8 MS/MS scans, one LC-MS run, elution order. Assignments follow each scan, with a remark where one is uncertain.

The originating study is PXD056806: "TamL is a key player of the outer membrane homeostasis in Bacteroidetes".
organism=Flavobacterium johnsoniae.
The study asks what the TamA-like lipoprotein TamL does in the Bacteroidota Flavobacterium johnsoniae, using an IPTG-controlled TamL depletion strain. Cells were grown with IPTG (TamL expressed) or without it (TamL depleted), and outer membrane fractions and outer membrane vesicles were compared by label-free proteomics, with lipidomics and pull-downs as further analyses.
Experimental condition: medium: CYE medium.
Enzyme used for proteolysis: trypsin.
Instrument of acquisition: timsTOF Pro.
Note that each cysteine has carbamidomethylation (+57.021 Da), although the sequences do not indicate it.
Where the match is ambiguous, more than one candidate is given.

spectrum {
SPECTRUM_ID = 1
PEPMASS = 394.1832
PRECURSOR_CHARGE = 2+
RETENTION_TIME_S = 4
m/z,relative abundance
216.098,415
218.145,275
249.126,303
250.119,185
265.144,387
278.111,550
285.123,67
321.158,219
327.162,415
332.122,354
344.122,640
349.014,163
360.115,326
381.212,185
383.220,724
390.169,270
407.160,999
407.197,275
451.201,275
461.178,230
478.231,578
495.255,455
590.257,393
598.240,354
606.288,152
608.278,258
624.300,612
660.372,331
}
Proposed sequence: unknown

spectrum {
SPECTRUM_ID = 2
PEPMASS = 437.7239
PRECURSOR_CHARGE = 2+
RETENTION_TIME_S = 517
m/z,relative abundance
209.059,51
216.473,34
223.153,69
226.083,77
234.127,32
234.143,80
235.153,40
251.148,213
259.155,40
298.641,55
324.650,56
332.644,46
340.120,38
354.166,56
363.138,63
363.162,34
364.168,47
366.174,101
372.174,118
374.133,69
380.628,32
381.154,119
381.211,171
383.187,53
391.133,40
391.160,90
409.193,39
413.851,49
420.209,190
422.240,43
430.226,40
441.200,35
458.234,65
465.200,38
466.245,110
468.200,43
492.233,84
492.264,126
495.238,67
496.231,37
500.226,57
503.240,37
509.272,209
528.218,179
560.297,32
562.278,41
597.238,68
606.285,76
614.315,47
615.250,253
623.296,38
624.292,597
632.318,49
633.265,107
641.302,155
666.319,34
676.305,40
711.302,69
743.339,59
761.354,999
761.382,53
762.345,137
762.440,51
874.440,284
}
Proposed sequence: not identified

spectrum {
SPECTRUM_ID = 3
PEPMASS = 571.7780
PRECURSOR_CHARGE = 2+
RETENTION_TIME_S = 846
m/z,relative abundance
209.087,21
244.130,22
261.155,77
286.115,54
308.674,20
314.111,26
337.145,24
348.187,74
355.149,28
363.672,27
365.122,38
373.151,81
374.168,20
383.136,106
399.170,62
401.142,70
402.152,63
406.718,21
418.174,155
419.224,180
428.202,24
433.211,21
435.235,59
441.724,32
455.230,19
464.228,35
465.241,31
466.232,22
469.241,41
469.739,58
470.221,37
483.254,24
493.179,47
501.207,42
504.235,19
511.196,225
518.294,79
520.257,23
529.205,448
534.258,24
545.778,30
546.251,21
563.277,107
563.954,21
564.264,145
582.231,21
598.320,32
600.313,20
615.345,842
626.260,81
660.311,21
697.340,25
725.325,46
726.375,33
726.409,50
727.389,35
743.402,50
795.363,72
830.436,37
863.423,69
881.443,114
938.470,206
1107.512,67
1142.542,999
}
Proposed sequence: unknown

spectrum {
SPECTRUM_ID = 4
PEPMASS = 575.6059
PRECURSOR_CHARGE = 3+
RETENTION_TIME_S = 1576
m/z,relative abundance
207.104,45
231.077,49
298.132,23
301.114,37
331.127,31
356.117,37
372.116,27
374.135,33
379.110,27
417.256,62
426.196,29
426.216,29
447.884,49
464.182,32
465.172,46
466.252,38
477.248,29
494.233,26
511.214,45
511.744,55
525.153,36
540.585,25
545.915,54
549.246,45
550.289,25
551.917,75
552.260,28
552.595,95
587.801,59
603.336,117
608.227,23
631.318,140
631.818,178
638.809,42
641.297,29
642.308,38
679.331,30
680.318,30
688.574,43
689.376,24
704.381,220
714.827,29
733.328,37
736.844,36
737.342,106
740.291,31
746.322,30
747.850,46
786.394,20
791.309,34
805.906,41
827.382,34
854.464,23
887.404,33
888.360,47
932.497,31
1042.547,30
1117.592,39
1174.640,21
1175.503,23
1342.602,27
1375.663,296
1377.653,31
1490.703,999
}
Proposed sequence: unknown

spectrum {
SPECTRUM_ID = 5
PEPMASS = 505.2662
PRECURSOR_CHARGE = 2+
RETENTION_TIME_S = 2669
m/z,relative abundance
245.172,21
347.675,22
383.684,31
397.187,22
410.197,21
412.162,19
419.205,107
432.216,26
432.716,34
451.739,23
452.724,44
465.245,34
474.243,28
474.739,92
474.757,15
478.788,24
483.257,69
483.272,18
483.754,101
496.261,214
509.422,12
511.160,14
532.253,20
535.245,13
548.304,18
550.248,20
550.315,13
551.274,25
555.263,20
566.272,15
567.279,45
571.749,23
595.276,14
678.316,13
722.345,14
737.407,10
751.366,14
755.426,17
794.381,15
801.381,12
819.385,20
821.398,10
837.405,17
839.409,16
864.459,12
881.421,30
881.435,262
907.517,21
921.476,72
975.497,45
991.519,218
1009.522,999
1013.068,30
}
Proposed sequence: no confident match

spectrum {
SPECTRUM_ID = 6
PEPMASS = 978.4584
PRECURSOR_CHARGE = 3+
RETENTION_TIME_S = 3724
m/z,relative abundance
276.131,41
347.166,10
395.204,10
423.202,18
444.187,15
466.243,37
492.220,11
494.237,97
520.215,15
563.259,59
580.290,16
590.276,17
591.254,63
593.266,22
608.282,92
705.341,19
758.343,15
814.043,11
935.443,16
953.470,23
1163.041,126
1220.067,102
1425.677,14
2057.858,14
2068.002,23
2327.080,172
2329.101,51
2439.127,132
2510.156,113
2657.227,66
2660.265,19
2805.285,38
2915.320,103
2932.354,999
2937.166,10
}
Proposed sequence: unassigned
Some peaks fit a peptide that may have been co-isolated: GAFFANPCYTQIHPTCIPVSGDHQSK [z=3] - b4 423.202, b5 494.237, b6 608.282, b7 705.341, y7 758.343, y13 1425.677, y18 2068.002, y21 2439.127, y22 2510.156, y23 2657.227

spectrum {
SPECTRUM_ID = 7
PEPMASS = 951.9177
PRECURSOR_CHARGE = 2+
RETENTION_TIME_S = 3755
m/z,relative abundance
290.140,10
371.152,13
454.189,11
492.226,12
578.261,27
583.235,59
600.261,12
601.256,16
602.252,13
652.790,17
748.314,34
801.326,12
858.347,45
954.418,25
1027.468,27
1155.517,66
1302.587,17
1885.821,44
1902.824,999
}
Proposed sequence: DKDQDRYFSGENESGR
Conf.: about even, 60%
Peak identities:
mz,ion
578.261,b9^2
602.252,b5
748.314,y7
1155.517,b9
1902.824,prec

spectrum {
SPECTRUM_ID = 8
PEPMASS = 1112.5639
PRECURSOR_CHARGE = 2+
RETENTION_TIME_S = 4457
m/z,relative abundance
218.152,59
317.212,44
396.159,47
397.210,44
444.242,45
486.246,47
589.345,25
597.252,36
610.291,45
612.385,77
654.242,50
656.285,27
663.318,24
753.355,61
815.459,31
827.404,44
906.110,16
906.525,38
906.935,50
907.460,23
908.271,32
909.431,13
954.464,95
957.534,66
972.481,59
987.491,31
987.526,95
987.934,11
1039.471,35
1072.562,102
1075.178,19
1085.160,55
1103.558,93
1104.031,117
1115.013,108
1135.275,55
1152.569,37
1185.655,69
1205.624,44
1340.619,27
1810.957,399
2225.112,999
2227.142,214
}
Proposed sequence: unknown